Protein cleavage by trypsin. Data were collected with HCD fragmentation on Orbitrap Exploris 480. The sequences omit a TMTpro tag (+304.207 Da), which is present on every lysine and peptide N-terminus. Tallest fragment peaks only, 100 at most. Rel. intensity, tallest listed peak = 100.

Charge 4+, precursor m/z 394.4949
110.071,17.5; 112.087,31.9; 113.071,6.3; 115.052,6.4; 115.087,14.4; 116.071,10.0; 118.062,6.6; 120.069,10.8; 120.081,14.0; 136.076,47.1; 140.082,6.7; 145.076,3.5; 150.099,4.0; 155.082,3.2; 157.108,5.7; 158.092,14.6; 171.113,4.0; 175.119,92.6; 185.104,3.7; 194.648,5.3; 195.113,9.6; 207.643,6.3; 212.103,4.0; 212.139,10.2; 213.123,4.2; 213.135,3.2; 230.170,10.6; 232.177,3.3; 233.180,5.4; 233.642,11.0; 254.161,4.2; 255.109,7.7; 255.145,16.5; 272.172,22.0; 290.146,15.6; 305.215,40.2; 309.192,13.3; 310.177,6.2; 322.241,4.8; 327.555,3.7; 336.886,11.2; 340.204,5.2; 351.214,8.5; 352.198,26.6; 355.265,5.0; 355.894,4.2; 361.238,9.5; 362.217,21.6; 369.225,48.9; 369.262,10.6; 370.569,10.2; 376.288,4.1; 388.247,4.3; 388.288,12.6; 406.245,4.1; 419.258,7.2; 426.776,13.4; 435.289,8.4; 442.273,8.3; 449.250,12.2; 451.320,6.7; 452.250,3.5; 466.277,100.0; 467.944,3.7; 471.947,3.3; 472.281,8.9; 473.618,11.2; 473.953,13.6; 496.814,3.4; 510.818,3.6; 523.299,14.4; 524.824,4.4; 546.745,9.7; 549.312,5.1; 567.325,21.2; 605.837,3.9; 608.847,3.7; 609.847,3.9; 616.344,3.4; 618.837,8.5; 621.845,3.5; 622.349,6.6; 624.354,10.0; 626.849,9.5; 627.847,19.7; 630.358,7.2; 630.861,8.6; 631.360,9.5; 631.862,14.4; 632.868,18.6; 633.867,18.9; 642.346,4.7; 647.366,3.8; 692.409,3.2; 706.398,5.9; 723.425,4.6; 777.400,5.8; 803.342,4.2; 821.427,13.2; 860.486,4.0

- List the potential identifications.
  KDRTPPPR (99%)

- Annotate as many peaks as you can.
  y4 466.28
y1 175.12
y3 369.23
tag ion 305.22
immonium R-NH3 112.09
y3-NH3 352.20
y2 272.17
y6++ 362.22
y5 567.33
y2-NH3 255.15
y1-NH3 158.09
b2++ 426.78
y7-NH3 821.43
y4-NH3 449.25
b3+++ 336.89
y4++ 233.64
b1++ 369.26
b4+++ 370.57
PP internal 195.11
y3-H2O 351.21
y6-NH3 706.40
y1-H2O 157.11
y5-H2O 549.31
y6 723.43
y2-H2O 254.16
b7-NH3++ 692.41

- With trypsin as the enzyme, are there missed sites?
  2 found, after K1 and R3.

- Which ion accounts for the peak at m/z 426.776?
  The signal at m/z 426.776 is annotated b2++: the first 2 residues (KD), charge 2+.

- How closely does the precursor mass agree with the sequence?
  -2.8 ppm, based on a calculated m/z of 394.4960.